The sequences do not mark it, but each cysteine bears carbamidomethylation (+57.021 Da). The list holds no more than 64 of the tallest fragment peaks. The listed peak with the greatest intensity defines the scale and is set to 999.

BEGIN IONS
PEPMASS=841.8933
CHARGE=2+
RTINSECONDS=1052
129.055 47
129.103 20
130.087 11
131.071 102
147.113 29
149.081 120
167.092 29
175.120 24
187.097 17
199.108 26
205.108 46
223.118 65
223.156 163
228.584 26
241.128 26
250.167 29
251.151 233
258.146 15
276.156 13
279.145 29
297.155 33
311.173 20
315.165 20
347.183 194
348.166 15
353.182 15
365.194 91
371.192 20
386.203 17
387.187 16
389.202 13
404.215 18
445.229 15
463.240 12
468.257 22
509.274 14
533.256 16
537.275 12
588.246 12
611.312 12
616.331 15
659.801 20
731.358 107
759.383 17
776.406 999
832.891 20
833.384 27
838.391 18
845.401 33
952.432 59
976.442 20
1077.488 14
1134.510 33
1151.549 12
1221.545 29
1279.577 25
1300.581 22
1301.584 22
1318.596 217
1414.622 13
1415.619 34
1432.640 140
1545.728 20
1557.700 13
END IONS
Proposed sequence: HLNPSGTMNPTEQEK (very strong)
PTMs: none; Formula: C69H111N21O26S; Calculated mass: 1681.7730 Da; Share of listed intensity explained: 49%; From protein: Ninein (NIN, Q8N4C6); Taxon: Homo sapiens; Measured neutral mass: 1681.772 Da
Peak assignments: 147.11 is y1, 276.16 is y2, 404.22 is y3, 533.26 is y4, 731.36 is y6, 845.40 is y7, 976.44 is y8, 1077.49 is y9, 1134.51 is y10, 1221.55 is y11, 1318.60 is y12, 659.80 is y12++, 1432.64 is y13, 1545.73 is y14, 251.15 is b2, 365.19 is b3, 838.39 is b8, 952.43 is b9, 1279.58 is b12, 129.10 is y1-H2O, 130.09 is y1-NH3, 258.15 is y2-H2O, 386.20 is y3-H2O, 387.19 is y3-NH3, 1300.58 is y12-H2O, 1414.62 is y13-H2O, 1415.62 is y13-NH3, 347.18 is b3-H2O, 348.17 is b3-NH3, 223.16 is a2, 832.89 is prec-H2O++, 833.38 is prec-NH3++, 199.11 is int(PT), 588.25 is int(PSGTMN), 1301.58 is y12-H2O isotope

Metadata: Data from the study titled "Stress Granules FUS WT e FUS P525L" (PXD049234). The sample under study is from Homo sapiens. The sample: material: stress granule immunoprecipitate; genotype: FUS P525L; treatment: anti-GFP pull-down (GFP-G3BP1); stress: sodium arsenite 0.5 mM. Proteolysis was carried out with trypsin. For these measurements the instrument was Orbitrap Exploris 480 and fragmentation was done by HCD.